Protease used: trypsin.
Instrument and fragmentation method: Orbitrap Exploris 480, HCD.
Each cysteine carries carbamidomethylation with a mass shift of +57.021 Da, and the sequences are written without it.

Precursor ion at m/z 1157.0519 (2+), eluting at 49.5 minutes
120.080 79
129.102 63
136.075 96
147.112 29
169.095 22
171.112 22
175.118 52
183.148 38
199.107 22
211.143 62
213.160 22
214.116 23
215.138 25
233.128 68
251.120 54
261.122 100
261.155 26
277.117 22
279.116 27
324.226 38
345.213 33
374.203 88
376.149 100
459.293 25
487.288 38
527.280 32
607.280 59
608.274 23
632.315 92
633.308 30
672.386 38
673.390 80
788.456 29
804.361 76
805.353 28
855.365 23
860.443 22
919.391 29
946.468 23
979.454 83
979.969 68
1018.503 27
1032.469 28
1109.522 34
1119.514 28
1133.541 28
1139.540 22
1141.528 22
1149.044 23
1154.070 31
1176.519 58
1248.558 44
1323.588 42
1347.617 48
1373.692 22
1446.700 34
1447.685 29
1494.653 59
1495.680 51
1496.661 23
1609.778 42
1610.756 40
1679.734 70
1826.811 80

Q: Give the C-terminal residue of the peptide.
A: Arginine (R)

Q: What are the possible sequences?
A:
* YPLIFGQGNFGSIDGDSPAAMR, probability 99%

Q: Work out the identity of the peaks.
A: 261.122 b2, 136.075 imm. Y, 632.315 y6, 374.203 b3, 1826.811 y18, 120.080 imm. F, 804.361 y8, 1679.734 y17, 233.128 a2, 1494.653 y15, 1176.519 y12, 175.118 y1, 1323.588 y13, 487.288 b4, 324.226 PLI internal, 919.391 y9, 1032.469 y10, 1119.514 y11, 459.293 a4

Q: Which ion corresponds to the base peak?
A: m/z 261.122 = b2; the first 2 residues (YP), charge 1+.

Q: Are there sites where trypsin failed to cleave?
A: No missed cleavages.